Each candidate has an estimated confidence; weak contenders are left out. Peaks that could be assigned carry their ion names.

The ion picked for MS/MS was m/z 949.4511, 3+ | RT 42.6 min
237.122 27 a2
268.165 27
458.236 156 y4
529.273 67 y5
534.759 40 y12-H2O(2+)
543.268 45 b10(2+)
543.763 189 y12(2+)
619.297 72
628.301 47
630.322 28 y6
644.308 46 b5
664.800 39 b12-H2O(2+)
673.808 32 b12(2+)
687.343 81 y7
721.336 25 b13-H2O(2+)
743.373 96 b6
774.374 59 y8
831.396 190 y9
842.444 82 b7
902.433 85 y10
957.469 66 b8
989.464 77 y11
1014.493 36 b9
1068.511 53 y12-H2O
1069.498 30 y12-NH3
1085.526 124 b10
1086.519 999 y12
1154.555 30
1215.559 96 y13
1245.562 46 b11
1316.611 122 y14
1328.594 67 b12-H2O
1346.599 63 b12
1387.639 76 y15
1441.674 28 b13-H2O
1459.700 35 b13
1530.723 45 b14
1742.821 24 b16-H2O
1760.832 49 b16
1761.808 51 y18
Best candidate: TYELHVVDGAC[Carbamidomethyl]TLATEPSAGSGTAPADR [0.99]
Molecular formula: C119H188N34O45S
Calculated mass: 2845.3189 Da
Mass error: +4.4 ppm
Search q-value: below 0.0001
Source protein: SCP2 domain-containing protein (FRAAL5608, Q0RE70)
Protein positions: 77-104
Observed mass: 2845.331 Da
Residues the ladder does not order: T1-H5, P25-R28

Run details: The sample was obtained from Frankia alni ACN14a. Recorded for this sample: strain: ACN14a. The protein sample was treated with trypsin for digestion. Data were collected on Q Exactive.